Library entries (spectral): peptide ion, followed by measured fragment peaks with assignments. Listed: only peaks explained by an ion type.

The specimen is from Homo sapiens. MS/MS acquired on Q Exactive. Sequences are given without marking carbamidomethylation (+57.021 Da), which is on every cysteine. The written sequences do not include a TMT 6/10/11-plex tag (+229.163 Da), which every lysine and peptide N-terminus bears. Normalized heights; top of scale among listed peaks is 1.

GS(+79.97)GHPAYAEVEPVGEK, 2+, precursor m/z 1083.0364
#1 110.072: 0.094 <imm. H>
#2 230.170: 1.000 <cleaved tag>
#3 287.192: 0.114 <b1>
#4 356.214: 0.229 <b2-H3PO4>
#5 376.275: 0.583 <y1>
#6 413.235: 0.160 <b3-H3PO4>
#7 505.319: 0.074 <y2>
#8 550.294: 0.355 <b4-H3PO4>
#9 562.339: 0.310 <y3>
#10 648.270: 0.171 <b4>
#11 718.382: 0.045 <b6-H3PO4>
#12 758.462: 0.571 <y5>
#13 887.501: 0.099 <y6>
#14 986.569: 0.047 <y7>
#15 1034.053: 0.074 <precursor-H3PO4++>
#16 1115.614: 0.046 <y8>
#17 1186.651: 0.099 <y9>
#18 1309.642: 0.076 <b11-H3PO4>
#19 1349.712: 0.077 <y10>
#20 1517.799: 0.188 <y12>
Estimated probability: 99%

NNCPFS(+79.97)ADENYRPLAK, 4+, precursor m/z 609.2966
#1 102.055: 0.240 <imm. E>
#2 120.081: 0.379 <imm. F>
#3 133.043: 0.575 <imm. C(cam)>
#4 136.076: 0.136 <imm. Y>
#5 217.134: 0.422 <internal-PF-CO>
#6 230.170: 0.938 <cleaved tag>
#7 245.128: 0.112 <internal-PF>
#8 344.213: 0.604 <b1>
#9 376.275: 0.713 <y1>
#10 430.260: 0.225 <a2>
#11 441.229: 0.159 <b2-NH3>
#12 447.312: 0.233 <y2>
#13 458.256: 0.973 <b2>
#14 545.832: 0.089 <y7++>
#15 590.292: 0.548 <a3>
#16 601.261: 0.102 <b3-NH3>
#17 618.287: 1.000 <b3>
#18 657.450: 0.526 <y4>
#19 667.867: 0.112 <y9++>
#20 811.432: 0.135 <y12-H3PO4++>
Estimated probability: 99%